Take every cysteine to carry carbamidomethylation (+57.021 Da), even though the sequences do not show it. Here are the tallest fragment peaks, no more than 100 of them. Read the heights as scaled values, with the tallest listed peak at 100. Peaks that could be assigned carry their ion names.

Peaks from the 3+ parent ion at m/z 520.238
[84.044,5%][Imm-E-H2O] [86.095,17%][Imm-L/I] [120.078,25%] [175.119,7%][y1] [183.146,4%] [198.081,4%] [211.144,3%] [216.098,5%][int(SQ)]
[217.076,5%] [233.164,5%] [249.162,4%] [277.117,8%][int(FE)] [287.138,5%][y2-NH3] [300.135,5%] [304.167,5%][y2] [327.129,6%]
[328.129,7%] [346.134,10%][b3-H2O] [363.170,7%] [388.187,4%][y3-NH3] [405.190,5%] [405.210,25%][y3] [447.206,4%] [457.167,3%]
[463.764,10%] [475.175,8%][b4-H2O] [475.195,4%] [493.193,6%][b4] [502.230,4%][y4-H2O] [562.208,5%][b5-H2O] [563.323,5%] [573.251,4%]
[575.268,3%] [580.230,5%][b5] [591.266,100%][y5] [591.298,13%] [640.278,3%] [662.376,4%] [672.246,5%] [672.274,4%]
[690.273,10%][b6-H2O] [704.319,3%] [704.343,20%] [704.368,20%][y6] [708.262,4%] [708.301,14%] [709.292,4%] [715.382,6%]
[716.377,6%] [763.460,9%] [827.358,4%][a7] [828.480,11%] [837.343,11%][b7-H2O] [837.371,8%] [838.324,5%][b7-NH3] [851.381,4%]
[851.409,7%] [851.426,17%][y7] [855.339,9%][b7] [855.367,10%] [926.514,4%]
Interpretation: ESFESQFLADTER (confident, 99%)
Mods: none; Share of listed intensity explained: 54%; Bond coverage: 8 of 12; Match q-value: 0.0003; Protein: Cullin-1 (CUL1, Q13616); Measured neutral mass: 1557.692 Da; Stretches of unproven order: E1-E4, A9-D10

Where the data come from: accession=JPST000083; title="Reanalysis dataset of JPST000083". The sample was sourced from Homo sapiens. The sample: strain: 414C2 induced pluripotent stem cell line; material: cells. Proteolysis: trypsin. Which instrument? TripleTOF 5600.